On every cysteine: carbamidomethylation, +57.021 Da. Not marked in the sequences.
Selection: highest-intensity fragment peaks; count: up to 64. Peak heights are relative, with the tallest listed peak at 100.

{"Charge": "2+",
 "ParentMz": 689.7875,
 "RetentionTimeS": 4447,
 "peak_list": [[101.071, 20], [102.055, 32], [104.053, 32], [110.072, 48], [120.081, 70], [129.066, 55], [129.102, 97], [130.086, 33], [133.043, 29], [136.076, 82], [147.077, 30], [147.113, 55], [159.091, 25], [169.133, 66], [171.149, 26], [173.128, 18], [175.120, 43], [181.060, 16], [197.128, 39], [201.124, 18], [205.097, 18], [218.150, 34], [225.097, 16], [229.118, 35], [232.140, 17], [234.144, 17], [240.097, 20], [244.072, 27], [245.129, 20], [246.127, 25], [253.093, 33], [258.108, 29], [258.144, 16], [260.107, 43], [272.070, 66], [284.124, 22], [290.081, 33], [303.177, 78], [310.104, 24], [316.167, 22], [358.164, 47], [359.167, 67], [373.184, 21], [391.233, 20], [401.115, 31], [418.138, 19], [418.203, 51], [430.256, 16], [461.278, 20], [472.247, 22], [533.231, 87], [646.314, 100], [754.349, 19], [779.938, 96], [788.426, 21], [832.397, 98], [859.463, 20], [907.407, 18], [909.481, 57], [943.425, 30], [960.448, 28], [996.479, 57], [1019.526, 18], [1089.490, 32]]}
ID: ECEQWLDDAGR (almost certain)
Modified residues: only the fixed ones; Elemental formula: C56H83N17O22S; Precursor mass error: -1.1 ppm; Matched intensity: 34%; Cleavages seen: 9 of 10; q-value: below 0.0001; Protein: Uncharacterized protein (DPMN_026950, A0A9D4RET4); Neutral mass: 1377.560 Da; Residues whose order the peaks leave open: E1-C2
Fragment matches:
  646.314 y6
  832.397 y7
  533.231 y5
  303.177 y3
  272.070 b2-H2O
  418.203 y4
  175.120 y1
  290.081 b2
  102.055 a1
  1089.490 y9
  401.115 b3-H2O
  943.425 y8-NH3
  133.043 imm(C(cam))
  960.448 y8
  159.091 imm(W)
  101.071 imm(Q)
  418.138 CEQ internal
  232.140 y2

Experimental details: Organism of origin: Dreissena rostriformis bugensis. The sample: material: digestive gland. Protease used: trypsin. Mass spectrometer: Q Exactive HF-X.